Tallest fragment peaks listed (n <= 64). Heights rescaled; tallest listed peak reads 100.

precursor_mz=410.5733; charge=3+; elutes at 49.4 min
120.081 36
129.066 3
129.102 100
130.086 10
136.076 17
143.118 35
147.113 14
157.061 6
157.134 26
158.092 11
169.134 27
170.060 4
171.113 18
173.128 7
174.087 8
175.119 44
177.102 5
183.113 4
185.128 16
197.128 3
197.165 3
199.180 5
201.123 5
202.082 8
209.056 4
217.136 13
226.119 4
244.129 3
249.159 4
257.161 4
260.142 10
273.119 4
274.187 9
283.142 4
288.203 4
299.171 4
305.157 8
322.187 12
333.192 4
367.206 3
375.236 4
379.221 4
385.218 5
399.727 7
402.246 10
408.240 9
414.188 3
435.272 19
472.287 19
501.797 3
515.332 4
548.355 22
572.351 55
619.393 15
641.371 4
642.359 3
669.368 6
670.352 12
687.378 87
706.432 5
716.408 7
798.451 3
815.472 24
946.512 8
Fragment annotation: 143.118: a2, 157.134: internal AL-CO, 158.092: y1-NH3, 171.113: b2, 175.119: y1, 185.128: internal AL, 244.129: internal KN[Deamidated], 257.161: y2-NH3, 260.142: internal MK, 274.187: y2, 299.171: internal GLQ, 385.218: y3-NH3, 399.727: y7-NH3++, 402.246: y3, 408.240: y7++, 515.332: y4, 572.351: y5, 670.352: y6-NH3, 687.378: y6, 798.451: y7-NH3, 815.472: y7, 946.512: y8
Peptide: VALMKN[Deamidated]GLQVR
Confidence in the match: confident, 99%
Modified residues: deamidation on N6; Calculated monoisotopic mass: 1228.6962 Da; Error: +1.5 ppm; Bond coverage: 9 of 10; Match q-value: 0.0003; Neutral mass: 1228.698 Da; Order taken from the database: V1-A2

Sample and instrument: The enzyme used for digestion was trypsin. Measurements were performed with Q Exactive as the instrument.